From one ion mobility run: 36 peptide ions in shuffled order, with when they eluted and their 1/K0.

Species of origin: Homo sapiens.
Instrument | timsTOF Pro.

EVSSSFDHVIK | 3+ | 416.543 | 37.1 min | 0.769
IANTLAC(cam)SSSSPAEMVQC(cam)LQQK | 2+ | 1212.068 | 65.8 min | 1.308
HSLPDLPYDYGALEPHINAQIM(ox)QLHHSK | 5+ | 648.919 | 67.1 min | 0.900
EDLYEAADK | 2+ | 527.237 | 30.7 min | 0.853
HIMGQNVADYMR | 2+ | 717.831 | 43.4 min | 0.996
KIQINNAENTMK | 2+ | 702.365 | 26.5 min | 0.983
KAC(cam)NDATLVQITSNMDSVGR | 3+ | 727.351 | 58.0 min | 0.905
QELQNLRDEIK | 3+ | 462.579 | 39.2 min | 0.768
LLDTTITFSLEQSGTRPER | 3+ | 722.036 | 67.2 min | 0.974
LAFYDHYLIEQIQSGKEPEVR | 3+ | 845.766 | 69.4 min | 1.049
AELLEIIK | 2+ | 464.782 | 63.1 min | 0.822
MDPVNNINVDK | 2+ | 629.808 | 40.5 min | 0.921
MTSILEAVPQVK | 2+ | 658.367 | 66.9 min | 0.960
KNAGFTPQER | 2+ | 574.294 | 14.8 min | 0.875
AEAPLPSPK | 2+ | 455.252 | 29.4 min | 0.791
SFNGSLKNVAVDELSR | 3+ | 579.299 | 57.9 min | 0.830
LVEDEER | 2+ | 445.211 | 16.4 min | 0.808
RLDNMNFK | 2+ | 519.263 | 28.0 min | 0.859
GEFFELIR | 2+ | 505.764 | 70.2 min | 0.855
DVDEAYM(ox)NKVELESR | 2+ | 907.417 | 40.7 min | 1.096
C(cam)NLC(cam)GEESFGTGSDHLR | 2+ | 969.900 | 40.4 min | 1.139
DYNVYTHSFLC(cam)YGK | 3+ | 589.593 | 61.2 min | 0.795
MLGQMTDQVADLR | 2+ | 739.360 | 58.1 min | 1.034
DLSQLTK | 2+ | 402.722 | 33.9 min | 0.758
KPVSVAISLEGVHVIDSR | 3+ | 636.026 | 60.0 min | 0.972
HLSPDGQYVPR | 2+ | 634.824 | 30.0 min | 0.956
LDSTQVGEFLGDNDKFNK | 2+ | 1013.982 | 60.8 min | 1.182
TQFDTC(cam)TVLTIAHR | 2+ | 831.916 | 56.2 min | 1.123
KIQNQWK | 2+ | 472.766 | 6.3 min | 0.814
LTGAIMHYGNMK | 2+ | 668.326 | 38.5 min | 0.997
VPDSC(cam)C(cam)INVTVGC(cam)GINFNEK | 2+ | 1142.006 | 66.5 min | 1.240
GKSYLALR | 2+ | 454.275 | 31.1 min | 0.826
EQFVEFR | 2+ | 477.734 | 44.7 min | 0.842
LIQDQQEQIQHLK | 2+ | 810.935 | 35.8 min | 1.099
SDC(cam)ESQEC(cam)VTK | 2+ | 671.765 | 15.2 min | 0.913
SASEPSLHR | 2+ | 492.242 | 14.5 min | 0.829